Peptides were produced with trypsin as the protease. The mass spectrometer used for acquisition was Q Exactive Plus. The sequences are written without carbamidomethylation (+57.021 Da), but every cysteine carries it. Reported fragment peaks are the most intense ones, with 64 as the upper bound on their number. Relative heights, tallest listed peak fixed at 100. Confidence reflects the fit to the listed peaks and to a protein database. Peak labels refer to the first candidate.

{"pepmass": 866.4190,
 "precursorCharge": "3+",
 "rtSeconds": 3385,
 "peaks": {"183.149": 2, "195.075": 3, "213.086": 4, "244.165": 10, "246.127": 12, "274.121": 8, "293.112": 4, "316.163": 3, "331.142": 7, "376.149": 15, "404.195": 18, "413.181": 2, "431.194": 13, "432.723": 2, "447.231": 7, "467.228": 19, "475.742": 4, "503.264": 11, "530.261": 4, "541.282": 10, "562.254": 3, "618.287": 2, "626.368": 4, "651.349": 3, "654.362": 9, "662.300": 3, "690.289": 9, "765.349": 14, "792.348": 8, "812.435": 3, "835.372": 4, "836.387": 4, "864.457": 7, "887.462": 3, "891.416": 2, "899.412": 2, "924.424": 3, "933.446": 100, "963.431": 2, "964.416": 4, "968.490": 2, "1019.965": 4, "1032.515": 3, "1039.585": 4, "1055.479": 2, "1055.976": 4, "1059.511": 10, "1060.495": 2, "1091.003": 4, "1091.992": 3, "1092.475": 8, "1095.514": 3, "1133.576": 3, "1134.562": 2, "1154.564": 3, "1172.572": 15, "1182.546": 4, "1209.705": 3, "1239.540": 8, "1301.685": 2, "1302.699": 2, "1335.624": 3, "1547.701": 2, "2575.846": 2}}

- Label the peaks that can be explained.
  y2	244.165
y3	404.195
y4	503.264
y5	618.287
y6	765.349
y7	836.387
y8	933.446
y8++	467.228
y9	1032.515
y10	1133.576
b2	274.121
b3	331.142
b5	541.282
b6	654.362
b8	812.435
b11	1172.572
b12	1335.624
y17-H2O++	963.431
y18-H2O++	1019.965
b11-H2O	1154.564
b14-H2O	1547.701
a2	246.127
a6	626.368
internal-YE	293.112
internal-PAF	316.163
internal-PAFD	431.194
internal-PAFDV	530.261
internal-PAFDVC	690.289

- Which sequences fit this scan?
  CLGPILGTSCLYETVPAFDVCPK 99%
Likely co-fragmented peptide: TVHTGPSIACSTAAALEWNEKFQECIDQSGR [z=4] - y4 447.231, y5 562.254, y7 835.372, b9 864.457, y8 964.416, y9 1092.475, y10 1239.540